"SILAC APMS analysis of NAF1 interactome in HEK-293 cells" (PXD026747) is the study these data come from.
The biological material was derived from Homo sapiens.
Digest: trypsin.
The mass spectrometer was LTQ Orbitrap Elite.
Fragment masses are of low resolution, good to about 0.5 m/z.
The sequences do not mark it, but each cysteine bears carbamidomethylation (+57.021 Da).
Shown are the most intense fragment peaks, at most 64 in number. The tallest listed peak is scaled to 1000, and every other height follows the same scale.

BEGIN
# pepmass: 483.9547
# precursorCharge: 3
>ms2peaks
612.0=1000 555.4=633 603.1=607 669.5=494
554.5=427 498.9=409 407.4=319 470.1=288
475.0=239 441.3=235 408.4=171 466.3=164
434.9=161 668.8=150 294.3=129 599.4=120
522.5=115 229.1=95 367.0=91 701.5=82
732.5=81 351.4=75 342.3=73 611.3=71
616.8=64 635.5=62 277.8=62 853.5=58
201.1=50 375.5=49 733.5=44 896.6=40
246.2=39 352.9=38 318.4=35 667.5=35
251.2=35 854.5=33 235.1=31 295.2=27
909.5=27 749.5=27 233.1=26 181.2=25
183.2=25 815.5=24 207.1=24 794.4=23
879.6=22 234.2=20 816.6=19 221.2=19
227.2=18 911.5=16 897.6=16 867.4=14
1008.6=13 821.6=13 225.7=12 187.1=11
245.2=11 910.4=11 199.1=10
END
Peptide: IK[Label:2H(4)]YPENFFLLR[Label:13C(6)] (confident, 99%)
Mods: a SILAC label on K2 and a heavy SILAC label on R11 | Calculated mass: 1448.8425 Da | Precursor mass error: -0.2 ppm | Bonds covered: 8 of 10 | Order not fixed by the main ion series: Y3-E5
Interpreted peaks:
181.2 y1
294.3 y2
407.4 y3
554.5 y4
277.8 y4 2+
701.5 y5
351.4 y5 2+
815.5 y6
603.1 y9 2+
668.8 y10 2+
246.2 b2
318.4 b5 2+
749.5 b6
375.5 b6 2+
896.6 b7
522.5 b8 2+
229.1 b2-NH3
732.5 b6-NH3
879.6 b7-NH3
733.5 b6-NH3 13C
897.6 b7 13C